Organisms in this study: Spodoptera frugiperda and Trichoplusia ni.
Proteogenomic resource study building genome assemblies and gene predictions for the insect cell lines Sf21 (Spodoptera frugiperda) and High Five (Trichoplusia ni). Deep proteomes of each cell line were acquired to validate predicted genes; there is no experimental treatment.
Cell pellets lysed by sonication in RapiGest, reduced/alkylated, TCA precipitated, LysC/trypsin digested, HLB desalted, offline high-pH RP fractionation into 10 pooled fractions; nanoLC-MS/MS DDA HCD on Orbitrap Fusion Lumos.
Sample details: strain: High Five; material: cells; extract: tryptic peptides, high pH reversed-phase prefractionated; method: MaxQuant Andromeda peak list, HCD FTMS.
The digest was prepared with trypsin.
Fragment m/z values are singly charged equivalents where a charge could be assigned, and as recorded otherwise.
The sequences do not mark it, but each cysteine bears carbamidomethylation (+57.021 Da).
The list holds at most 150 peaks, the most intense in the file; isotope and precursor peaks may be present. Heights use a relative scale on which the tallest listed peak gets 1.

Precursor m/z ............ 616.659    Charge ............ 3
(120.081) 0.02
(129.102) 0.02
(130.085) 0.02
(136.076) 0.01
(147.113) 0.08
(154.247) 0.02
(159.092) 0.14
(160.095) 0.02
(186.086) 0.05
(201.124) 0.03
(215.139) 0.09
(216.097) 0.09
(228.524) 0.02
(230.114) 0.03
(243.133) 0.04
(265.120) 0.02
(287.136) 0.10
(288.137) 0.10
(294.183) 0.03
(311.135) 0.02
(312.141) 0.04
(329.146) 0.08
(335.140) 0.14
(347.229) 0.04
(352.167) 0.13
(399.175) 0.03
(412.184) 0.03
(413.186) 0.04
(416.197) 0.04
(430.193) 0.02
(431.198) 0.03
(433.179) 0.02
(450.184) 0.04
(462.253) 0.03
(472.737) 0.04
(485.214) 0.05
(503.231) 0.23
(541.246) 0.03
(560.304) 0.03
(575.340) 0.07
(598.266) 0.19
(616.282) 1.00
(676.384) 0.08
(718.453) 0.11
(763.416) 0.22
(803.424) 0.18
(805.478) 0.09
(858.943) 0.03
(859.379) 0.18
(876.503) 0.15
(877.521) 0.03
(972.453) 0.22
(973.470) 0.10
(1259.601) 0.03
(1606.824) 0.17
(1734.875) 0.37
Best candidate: IEEERDSLLSTLDSIK, confident, 99%
PTMs: none; Share of listed intensity explained: 32%; Bonds covered: 10 of 15; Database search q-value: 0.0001; Order not shown by the fragments: E3-S7, S14-I15
Peak assignments: 147.113 -> y1 | 347.229 -> y3 | 462.253 -> y4 | 575.340 -> y5 | 676.384 -> y6 | 763.416 -> y7 | 876.503 -> y8 | 803.424 -> y14++ | 1734.875 -> y15 | 243.133 -> b2 | 859.379 -> b7 | 430.193 -> b7++ | 129.102 -> y1-H2O | 130.085 -> y1-NH3 | 858.943 -> y15-H2O++ | 215.139 -> a2 | 201.124 -> int SL